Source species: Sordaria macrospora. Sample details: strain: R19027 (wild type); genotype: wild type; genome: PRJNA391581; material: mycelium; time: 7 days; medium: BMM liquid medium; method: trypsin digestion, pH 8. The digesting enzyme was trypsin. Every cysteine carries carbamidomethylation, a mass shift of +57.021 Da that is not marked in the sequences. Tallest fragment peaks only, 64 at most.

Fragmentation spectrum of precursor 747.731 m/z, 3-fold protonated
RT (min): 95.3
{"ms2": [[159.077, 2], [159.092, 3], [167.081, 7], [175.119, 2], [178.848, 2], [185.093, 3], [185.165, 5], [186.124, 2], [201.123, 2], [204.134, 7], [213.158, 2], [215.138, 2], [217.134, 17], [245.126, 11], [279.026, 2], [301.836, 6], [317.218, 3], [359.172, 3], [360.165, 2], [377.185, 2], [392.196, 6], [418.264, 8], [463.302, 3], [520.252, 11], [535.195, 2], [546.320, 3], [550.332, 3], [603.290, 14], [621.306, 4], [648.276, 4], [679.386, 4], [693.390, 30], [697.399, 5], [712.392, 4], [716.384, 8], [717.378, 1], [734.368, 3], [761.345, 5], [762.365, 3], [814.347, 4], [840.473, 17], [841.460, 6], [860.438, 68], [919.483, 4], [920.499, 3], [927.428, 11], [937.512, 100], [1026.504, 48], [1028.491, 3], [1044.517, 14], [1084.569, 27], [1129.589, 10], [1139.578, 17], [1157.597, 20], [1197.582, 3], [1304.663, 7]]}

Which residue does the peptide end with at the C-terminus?
K, that is, lysine.

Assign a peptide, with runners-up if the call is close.
VLLHSFM(diox)PSIFPFFQTIGK 0.90

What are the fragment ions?
y2 = 204.13, y3 = 317.22, y4 = 418.26, y5 = 546.32, y6 = 693.39, y8 = 937.51, y9 = 1084.57, b2 = 213.16, b4 = 463.30, b5 = 550.33, b6 = 697.40, b7 = 860.44, b9 = 1044.52, b10 = 1157.60, b11 = 1304.66, y2-H2O = 186.12, y4-NH3++ = 201.12, b6-H2O = 679.39, b9-H2O = 1026.50, b10-H2O = 1139.58, a2 = 185.17, int PS-H2O = 167.08, int PS = 185.09, int TI = 215.14, int FP-CO = 217.13, int FP = 245.13, int FPF = 392.20, int PFFQ = 520.25, int HSFM(diox) = 535.20

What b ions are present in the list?
b2, b4, b5, b6, b7, b9, b10 and b11.

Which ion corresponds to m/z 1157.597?
You are looking at b10 at m/z 1157.597, which corresponds to the first 10 residues (VLLHSFMPSI), charge 1+.